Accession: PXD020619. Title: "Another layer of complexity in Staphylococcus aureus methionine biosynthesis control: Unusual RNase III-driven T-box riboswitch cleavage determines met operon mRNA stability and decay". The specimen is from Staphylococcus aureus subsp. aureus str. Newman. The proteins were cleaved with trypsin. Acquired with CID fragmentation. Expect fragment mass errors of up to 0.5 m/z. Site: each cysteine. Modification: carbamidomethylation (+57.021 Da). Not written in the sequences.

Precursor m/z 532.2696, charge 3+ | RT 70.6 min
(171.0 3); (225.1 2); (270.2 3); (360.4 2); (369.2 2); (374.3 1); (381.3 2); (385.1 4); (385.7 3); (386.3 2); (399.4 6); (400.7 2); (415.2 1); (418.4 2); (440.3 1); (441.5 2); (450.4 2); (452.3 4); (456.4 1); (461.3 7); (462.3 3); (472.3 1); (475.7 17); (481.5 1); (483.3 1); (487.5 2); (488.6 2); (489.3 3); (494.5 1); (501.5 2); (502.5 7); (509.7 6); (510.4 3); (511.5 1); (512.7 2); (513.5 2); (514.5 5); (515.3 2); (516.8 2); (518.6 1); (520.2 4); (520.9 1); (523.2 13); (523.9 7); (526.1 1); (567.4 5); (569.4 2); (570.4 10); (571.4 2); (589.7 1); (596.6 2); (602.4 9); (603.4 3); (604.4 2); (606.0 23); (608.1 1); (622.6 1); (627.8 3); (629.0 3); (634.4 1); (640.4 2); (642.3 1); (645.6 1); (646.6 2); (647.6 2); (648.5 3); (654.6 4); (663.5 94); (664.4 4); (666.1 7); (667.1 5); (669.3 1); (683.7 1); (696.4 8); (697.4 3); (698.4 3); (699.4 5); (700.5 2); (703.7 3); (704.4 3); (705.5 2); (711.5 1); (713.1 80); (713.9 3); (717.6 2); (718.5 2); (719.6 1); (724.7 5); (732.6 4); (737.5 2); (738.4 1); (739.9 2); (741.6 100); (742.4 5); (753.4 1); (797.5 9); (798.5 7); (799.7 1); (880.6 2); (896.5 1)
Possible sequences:
  LGVDADKVTEDASFK (99%)
Mods: none | Chemical formula: C69H111N17O26 | Calculated monoisotopic mass: 1593.7886 Da | Mass error: -1.0 ppm | Share of listed intensity explained: 62% | Backbone bonds with an ion: 10 of 14 | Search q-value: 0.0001 | Protein match: Acyl carrier protein (acpP, A6QGD2) | Location: 15-29 | Taxon: Staphylococcus aureus | Residues the ladder does not order: D6-K7, A12-K15
Identified fragments: 270.2 (b3); 399.4 (y7^2); 452.3 (y4); 475.7 (y13^3); 567.4 (y5); 570.4 (y10^2); 606.0 (y11^2); 663.5 (y12^2); 696.4 (y6); 697.4 (y6+i); 699.4 (b7); 700.5 (b7+i); 713.1 (y13^2); 741.6 (y14^2); 797.5 (y7)